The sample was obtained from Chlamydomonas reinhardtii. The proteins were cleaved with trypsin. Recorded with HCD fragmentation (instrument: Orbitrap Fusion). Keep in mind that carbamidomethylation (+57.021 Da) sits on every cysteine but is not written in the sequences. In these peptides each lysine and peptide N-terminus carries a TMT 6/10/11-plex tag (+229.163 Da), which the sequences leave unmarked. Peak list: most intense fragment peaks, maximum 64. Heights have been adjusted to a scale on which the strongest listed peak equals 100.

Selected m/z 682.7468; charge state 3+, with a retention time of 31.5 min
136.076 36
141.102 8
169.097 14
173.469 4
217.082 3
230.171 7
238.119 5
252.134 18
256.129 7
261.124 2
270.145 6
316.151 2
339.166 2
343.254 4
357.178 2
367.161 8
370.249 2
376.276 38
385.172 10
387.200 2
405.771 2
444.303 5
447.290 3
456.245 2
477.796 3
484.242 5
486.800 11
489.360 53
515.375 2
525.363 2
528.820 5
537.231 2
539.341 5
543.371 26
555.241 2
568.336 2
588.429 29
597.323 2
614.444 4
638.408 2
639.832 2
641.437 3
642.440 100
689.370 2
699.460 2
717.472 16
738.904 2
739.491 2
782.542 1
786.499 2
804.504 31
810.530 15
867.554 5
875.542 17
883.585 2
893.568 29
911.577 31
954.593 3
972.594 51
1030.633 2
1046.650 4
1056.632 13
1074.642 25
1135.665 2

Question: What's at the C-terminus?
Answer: K (lysine).

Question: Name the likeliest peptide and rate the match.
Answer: ITVVPATYPASEVLK, almost certain, 99%

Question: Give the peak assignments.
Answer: 136.08 = Imm-Y, 141.10 = internal PA-CO, 169.10 = internal PA, 217.08 = internal SE, 230.17 = cleaved tag, 238.12 = internal PAS-H2O, 252.13 = internal PAT-H2O, 256.13 = internal PAS, 261.12 = internal YP, 270.15 = internal PAT, 316.15 = internal SEV, 343.25 = b1, 376.28 = y1, 385.17 = internal PASE, 444.30 = b2, 477.80 = y7-H2O++, 484.24 = internal PASEV, 486.80 = y7++, 489.36 = y2, 515.38 = a3, 525.36 = b3-H2O, 543.37 = b3, 568.34 = y8++, 588.43 = y3, 597.32 = internal PASEVL, 614.44 = a4, 642.44 = b4, 699.46 = y4-H2O, 717.47 = y4, 739.49 = b5, 786.50 = y5-H2O, 804.50 = y5, 810.53 = b6, 875.54 = y6, 883.59 = a7, 893.57 = b7-H2O, 911.58 = b7, 954.59 = y7-H2O, 972.59 = y7, 1046.65 = a8, 1056.63 = b8-H2O, 1074.64 = b8, 1135.67 = y8

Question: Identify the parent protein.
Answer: Carbamoyl phosphate synthase arginine-specific small chain (CHLRE_06g308500v5, A8IMN5), residues 294 to 308.